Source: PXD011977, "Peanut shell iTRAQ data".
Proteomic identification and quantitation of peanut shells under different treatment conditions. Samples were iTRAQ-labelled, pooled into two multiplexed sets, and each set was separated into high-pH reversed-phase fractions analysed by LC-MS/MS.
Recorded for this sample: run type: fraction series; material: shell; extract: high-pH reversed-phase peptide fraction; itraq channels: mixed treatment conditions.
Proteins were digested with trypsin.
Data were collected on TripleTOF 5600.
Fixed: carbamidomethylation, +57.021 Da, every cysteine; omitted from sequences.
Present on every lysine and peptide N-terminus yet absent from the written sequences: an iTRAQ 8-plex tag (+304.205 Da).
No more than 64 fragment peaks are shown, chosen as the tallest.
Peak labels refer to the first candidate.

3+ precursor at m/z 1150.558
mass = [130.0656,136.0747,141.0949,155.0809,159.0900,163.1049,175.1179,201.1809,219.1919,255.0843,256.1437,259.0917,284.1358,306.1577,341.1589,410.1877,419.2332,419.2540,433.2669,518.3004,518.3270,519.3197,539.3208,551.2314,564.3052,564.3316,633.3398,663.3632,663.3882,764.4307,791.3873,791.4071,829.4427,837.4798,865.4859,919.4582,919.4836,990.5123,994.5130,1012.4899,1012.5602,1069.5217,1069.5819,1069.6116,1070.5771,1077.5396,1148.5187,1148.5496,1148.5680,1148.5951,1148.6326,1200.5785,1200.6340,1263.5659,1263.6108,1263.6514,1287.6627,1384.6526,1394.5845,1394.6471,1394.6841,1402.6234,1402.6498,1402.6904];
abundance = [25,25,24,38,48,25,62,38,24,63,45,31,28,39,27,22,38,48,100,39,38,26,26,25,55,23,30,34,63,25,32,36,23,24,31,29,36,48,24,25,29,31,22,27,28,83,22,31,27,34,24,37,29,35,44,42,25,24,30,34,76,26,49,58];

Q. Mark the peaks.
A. 159.0900 is imm(W) | 175.1179 is y1 | 306.1577 is y2 | 433.2669 is b1 | 564.3052 is b2 | 633.3398 is y5 | 663.3882 is b3 | 764.4307 is b4 | 791.4071 is y7 | 837.4798 is a5 | 865.4859 is b5 | 919.4582 is y8 | 990.5123 is y9 | 1012.5602 is b6 | 1069.5819 is b7 | 1070.5771 is b7 13C | 1077.5396 is y10 | 1148.5680 is y11 | 1263.6108 is y12 | 1287.6627 is b9 | 1384.6526 is b10-18 | 1394.6471 is y13 | 1402.6498 is b10

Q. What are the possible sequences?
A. {"QMVTTFGMSDIGPWSLMDASAQSADVIMR": "high, 99%"}